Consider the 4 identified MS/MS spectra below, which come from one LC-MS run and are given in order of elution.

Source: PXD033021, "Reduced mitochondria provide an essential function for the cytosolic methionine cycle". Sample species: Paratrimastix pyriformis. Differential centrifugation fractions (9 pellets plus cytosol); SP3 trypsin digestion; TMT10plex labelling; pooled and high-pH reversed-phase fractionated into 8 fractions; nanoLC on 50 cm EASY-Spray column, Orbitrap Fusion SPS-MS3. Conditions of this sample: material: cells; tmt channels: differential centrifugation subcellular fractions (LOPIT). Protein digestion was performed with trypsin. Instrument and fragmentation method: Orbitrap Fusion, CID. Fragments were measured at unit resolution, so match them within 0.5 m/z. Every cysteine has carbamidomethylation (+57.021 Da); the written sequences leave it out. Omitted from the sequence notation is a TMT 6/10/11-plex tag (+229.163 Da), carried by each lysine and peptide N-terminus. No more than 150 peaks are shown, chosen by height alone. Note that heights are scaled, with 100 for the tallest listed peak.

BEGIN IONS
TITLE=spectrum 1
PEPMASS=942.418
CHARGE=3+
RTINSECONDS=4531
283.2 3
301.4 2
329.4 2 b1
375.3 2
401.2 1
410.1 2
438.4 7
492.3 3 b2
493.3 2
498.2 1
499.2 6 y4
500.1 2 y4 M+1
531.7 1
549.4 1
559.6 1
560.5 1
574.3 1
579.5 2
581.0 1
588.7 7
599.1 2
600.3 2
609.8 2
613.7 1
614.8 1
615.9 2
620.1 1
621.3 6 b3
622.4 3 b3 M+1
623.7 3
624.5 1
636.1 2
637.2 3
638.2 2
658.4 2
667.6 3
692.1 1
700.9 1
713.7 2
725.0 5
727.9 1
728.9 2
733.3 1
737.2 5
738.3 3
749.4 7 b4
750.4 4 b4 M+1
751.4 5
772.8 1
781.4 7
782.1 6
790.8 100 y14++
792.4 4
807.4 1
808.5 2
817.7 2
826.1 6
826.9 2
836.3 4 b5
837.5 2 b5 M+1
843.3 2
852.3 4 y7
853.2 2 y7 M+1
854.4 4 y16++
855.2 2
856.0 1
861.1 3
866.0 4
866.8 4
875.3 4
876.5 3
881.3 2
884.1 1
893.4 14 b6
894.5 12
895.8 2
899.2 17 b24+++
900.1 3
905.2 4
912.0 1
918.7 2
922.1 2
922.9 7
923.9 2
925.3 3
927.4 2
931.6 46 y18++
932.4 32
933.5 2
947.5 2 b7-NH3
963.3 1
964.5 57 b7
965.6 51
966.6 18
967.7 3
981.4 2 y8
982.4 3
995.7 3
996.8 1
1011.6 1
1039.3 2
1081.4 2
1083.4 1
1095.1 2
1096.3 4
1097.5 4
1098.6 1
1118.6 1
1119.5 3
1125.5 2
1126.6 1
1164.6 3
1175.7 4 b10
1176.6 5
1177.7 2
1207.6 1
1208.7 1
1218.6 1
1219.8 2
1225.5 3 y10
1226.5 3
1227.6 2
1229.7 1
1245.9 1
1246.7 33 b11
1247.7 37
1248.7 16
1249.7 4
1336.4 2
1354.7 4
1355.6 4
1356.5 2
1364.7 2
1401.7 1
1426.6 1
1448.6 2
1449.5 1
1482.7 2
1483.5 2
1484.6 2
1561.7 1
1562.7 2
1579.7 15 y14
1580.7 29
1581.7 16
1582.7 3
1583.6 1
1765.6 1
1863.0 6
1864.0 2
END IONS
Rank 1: VYQ(deam)QSGAPGGAPGAEEDEDTHHDDL
Conf.: highly likely, 85%
Other contenders: VYQQ(deam)SGAPGGAPGAEEDEDTHHDDL, less likely, 10%
Too few site-determining ions to place the modification firmly.
Explained intensity: 41%
Order not fixed by the main ion series: P8-G9, P12-E15, E16-D17, D19-H21, H22-D24

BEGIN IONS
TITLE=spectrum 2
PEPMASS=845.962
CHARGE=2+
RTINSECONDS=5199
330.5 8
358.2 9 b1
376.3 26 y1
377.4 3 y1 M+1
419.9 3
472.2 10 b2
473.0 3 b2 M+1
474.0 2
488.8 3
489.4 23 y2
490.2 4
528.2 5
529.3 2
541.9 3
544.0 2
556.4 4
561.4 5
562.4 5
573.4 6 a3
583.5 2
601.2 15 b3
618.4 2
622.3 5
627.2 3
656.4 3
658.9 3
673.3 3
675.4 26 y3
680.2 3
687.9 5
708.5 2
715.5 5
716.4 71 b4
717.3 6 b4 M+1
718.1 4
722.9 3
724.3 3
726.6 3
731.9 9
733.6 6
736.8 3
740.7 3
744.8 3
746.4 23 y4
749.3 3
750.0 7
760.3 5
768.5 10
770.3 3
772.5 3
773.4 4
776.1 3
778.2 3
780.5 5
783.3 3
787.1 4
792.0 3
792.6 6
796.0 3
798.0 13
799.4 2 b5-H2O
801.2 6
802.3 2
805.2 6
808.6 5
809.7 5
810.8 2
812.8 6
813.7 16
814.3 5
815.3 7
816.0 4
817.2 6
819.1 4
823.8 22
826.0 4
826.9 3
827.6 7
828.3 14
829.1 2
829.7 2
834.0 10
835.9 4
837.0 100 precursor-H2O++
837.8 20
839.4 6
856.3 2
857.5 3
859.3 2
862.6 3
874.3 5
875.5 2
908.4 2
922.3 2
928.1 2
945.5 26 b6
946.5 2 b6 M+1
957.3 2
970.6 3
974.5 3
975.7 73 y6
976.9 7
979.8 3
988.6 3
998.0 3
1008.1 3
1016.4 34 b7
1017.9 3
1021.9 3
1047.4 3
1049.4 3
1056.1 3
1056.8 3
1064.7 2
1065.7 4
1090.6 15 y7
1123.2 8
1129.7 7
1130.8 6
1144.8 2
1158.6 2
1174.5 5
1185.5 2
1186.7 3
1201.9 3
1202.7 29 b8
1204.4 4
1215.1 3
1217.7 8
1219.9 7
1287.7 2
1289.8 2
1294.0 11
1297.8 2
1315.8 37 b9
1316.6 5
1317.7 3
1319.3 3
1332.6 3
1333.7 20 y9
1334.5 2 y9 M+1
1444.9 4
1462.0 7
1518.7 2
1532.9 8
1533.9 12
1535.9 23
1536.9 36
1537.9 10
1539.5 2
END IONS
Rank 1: QNEDTQAWLK
Conf.: almost certain, 99%
Other contenders: n/a
Explained intensity: 47%
Order not fixed by the main ion series: T5-Q6

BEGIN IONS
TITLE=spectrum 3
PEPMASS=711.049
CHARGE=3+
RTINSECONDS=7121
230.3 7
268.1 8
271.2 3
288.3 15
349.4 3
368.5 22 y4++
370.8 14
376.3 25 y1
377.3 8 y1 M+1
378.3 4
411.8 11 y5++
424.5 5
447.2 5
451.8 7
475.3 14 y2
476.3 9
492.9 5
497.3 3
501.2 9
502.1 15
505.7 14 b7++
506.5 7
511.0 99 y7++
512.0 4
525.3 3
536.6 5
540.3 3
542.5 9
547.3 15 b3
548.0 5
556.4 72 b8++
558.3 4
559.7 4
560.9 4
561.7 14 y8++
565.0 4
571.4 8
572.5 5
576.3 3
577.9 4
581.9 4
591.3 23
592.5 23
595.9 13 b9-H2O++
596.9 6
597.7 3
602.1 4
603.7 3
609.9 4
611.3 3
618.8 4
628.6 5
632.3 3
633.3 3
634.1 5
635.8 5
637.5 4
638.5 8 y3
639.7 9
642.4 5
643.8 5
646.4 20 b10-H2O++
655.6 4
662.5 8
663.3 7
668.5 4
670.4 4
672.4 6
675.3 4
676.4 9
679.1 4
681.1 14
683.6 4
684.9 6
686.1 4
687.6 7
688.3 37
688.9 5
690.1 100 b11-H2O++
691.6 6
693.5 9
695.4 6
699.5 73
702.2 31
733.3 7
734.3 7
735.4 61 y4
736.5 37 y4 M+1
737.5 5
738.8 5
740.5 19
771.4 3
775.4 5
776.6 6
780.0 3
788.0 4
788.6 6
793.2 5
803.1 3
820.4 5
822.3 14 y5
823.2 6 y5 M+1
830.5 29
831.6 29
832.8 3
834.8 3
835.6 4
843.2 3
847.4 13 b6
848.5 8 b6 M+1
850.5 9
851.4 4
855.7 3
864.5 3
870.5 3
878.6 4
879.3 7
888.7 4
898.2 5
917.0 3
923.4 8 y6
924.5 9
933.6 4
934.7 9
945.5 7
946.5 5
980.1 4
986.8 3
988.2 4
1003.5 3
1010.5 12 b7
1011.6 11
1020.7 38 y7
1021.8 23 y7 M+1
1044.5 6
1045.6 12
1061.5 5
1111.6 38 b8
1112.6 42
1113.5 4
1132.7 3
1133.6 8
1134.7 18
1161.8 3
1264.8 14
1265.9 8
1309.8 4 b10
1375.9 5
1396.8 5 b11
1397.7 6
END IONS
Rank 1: SMVWGGYTPTSPYVK
Conf.: almost certain, 99%
Other contenders: n/a
Explained intensity: 42%
Order not fixed by the main ion series: S1-V3, W4-G6

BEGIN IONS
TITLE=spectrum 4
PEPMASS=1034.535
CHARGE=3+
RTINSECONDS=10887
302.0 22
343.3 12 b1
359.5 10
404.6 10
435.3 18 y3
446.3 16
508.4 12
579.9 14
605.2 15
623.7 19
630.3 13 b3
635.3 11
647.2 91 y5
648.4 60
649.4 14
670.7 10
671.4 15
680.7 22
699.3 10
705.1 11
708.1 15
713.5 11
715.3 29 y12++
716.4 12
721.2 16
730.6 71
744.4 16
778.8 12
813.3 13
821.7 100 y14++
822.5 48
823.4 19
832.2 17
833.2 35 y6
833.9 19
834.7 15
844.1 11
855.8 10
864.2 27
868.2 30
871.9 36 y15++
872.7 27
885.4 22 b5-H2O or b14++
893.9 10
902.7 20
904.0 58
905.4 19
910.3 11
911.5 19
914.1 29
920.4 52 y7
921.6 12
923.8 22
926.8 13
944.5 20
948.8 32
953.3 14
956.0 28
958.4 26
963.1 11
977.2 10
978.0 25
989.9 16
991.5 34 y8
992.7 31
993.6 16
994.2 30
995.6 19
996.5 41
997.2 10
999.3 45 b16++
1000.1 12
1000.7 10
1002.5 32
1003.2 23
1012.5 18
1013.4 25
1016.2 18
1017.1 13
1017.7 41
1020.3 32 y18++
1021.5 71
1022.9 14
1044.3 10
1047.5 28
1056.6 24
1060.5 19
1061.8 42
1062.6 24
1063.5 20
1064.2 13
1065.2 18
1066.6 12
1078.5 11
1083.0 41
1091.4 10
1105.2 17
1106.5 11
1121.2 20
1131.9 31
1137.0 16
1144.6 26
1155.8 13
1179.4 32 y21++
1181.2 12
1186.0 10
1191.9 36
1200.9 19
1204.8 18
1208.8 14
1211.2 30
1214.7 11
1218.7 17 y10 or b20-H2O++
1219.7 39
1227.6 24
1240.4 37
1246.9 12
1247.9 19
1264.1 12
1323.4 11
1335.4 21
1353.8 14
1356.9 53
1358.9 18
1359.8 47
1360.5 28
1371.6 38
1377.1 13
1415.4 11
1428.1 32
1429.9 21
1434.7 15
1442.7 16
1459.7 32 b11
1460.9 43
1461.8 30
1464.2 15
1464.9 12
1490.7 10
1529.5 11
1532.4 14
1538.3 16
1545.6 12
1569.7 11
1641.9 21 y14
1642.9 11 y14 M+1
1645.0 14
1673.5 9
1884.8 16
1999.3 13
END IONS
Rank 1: IWTLCGTPSLTPDPNNLASWPDFLR with an M+1 precursor
Conf.: almost certain, 99%
Other contenders: n/a
Explained intensity: 19%
Order not fixed by the main ion series: W2-T3, C5-T7, P8-L10, P12-D13, P14-N16, P21-D22, F23-R25